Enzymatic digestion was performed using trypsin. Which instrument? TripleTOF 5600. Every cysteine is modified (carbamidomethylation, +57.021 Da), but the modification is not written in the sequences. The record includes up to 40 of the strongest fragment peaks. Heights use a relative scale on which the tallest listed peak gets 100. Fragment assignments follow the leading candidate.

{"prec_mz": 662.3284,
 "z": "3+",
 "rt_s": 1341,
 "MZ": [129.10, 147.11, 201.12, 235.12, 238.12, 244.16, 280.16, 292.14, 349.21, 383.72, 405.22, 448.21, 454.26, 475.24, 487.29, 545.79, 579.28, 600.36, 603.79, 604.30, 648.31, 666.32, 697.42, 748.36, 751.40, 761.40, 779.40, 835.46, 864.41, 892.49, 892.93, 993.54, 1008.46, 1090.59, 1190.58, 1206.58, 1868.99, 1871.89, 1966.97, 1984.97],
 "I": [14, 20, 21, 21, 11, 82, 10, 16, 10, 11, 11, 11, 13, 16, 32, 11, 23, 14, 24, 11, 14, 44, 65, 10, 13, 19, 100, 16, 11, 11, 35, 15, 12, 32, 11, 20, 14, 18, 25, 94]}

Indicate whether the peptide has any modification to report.
Yes, it is modified: phosphorylation on S13.

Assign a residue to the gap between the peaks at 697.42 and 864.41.
The peaks are 166.99 apart, matching serine (S) with phosphorylation with residue mass 167.00.

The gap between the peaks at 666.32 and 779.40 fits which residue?
A gap of 113.08 fits leucine or isoleucine (L/I), residue mass 113.08.

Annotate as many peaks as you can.
147.11 (y1); 244.16 (y2); 487.29 (y5); 600.36 (y6); 697.42 (y7); 349.21 (y7++); 864.41 (y8); 1008.46 (y10); 1206.58 (y12); 603.79 (y12++); 892.93 (y18++); 1871.89 (y19); 201.12 (b2); 666.32 (b7); 779.40 (b8); 129.10 (y1-H2O); 383.72 (y8-H3PO4++); 748.36 (y15-H2O++); 648.31 (b7-H2O); 761.40 (b8-H2O); 1190.58 (b13-H3PO4); 1984.97 (prec); 405.22 (int PHGI); 454.26 (int PIGSV)

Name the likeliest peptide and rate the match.
LSSSPHGIPTGSS(ph)PIGSVPK [probable]

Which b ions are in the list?
b2, b7 and b8.

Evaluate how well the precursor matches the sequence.
Taking 662.3295 as the calculated m/z, the error equals -1.7 ppm.